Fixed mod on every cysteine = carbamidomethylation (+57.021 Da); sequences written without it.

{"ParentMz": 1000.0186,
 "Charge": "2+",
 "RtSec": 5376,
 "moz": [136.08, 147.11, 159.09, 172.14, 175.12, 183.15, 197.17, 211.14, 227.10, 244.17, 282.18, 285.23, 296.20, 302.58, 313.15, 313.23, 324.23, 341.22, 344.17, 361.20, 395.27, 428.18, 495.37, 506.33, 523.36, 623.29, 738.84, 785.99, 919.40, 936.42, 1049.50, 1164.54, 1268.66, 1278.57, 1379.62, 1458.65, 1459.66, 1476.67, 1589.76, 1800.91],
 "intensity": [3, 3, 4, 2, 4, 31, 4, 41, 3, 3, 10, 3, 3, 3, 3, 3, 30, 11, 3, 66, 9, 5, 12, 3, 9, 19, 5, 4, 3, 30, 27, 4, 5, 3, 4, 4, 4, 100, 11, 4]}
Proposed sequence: KAPILPTNDLPTDFDWR, high
Theoretical neutral mass: 1998.0211 Da; Cleavages seen: 10 of 16; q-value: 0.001
Matched peaks:
y1	175.12
y2	361.20
y4	623.29
y7	936.42
y8	1049.50
y9	1164.54
y10	1278.57
y11	1379.62
y12	1476.67
y12^2+	738.84
y13	1589.76
b5	523.36
y2-NH3	344.17
y12-H2O	1458.65
y12-NH3	1459.66
b5-NH3	506.33
a2	172.14
a5	495.37
internal PI-CO	183.15
internal PI	211.14
internal API	282.18
internal PTN	313.15
internal PIL	324.23
internal APIL	395.27
internal PTND	428.18
imm. W	159.09

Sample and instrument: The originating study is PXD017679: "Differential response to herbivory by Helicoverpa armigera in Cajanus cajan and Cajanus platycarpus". The sample derives from Cajanus cajan. Conditions of this sample: material: leaf. The proteins had been digested by trypsin. Run on Q Exactive HF.